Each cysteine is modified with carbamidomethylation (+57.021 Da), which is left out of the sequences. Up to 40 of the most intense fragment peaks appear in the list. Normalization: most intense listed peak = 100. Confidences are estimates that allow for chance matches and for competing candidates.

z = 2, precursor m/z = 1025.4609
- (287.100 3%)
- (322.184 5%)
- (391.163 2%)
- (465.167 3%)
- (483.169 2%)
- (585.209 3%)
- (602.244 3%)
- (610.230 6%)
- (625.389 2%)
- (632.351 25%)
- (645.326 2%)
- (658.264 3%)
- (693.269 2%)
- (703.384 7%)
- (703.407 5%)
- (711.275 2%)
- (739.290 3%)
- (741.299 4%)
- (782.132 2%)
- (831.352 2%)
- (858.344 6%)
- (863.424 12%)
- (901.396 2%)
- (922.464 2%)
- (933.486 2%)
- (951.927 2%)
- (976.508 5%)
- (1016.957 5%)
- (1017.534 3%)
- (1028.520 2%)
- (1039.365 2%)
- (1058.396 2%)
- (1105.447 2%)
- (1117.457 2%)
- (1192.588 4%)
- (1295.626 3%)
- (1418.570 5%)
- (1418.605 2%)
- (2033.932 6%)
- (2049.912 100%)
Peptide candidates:
1. FSCSFGATDTICAPGGVFR, probable, 90%
Formula: C89H132N24O28S2
Calculated mass: 2048.9084 Da
Mass error: -0.6 ppm
Intensity explained: 70%
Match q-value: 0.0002
Protein: Vitamin B12 receptor (CCNA_01826, A0A0H3C7I0)
Organism: Caulobacter vibrioides
Neutral mass: 2048.907 Da
Peptide ends: one end was not made by the enzyme
Stretches of unproven order: S2-T8, D9-T10, P14-V17, F18-R19
Ions assigned:
322.184 y2
632.351 y6
703.384 y7
739.290 b7-H2O
858.344 b8
863.424 y8
951.927 y18++
976.508 y9
1016.957 prec-NH3++
1192.588 y11
1418.570 b13
2049.912 prec

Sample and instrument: Sample species: Caulobacter vibrioides NA1000. Sample details: strain: NA1000; medium: PYE. Proteolytic enzyme: trypsin. MS instrument: timsTOF Pro.